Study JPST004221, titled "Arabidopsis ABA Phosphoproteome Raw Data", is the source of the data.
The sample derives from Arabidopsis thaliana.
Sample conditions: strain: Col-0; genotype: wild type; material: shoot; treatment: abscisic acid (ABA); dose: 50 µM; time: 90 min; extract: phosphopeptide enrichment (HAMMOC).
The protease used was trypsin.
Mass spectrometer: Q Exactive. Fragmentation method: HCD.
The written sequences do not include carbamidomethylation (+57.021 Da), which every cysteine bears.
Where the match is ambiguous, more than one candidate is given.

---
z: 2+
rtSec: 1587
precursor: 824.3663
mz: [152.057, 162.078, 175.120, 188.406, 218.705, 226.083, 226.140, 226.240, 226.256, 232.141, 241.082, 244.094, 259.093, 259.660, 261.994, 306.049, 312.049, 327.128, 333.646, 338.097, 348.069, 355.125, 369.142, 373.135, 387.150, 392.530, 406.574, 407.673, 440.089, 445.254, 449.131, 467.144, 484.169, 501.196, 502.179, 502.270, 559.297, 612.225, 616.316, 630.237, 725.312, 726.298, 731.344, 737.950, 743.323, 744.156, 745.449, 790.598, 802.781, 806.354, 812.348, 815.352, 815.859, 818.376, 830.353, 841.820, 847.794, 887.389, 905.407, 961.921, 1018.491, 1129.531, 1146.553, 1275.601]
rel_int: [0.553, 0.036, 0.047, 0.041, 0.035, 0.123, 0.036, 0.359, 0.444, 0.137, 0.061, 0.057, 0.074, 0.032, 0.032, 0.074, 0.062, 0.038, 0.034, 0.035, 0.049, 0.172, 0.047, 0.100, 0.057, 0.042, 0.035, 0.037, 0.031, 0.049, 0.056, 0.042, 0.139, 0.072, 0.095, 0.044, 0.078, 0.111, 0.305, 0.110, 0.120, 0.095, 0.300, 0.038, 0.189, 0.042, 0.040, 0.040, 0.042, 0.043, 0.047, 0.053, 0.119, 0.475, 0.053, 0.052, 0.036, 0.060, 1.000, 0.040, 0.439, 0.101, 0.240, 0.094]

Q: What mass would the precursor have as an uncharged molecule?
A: Using (m/z − 1.00728) × 2, the mass is 1646.718 Da.

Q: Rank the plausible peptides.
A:
1. ENEEQLSSN[Deamidated]GGGGGVGR 99%

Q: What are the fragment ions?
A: y11+ at 905.41 | y10+ at 818.38 | y12+ at 1018.49 | y8+ at 616.32 | y9+ at 731.34 | y13+ at 1146.55 | b6+ at 743.32 | b3-H2O+ at 355.13 | b4-H2O+ at 484.17 | y2+ at 232.14 | b2-H2O+ at 226.08 | b6-H2O+ at 725.31 | precursor-NH3++ at 815.86 | b5-H2O+ at 612.23 | b5+ at 630.24 | y13-NH3+ at 1129.53 | b3+ at 373.14 | b4+ at 502.18 | b6-NH3+ at 726.30 | y14+ at 1275.60 | y7+ at 559.30 | internal-EE at 259.09 | internal-NEEQ at 501.20 | internal-EE-H2O at 241.08 | y11-H2O+ at 887.39 | b2+ at 244.09 | internal-EEQ at 387.15 | precursor-H2O++ at 815.35 | b7+ at 830.35 | y5+ at 445.25 | y1+ at 175.12 | internal-EEQ-H2O at 369.14 | b7-H2O+ at 812.35 | y6+ at 502.27

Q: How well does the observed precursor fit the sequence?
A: Theory gives m/z 824.3639; the error is then +2.9 ppm.

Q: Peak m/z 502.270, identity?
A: m/z 502.270: y6+, the last 6 residues (GGGVGR), charge 1+.

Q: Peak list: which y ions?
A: y1, y2, y5, y6, y7, y8, y9, y10, y11, y12, y13 and y14.

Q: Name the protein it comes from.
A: Hyccin (At5g64090, A0A178UFA2), residues 330 to 346; number of other genes with the same peptide: 1.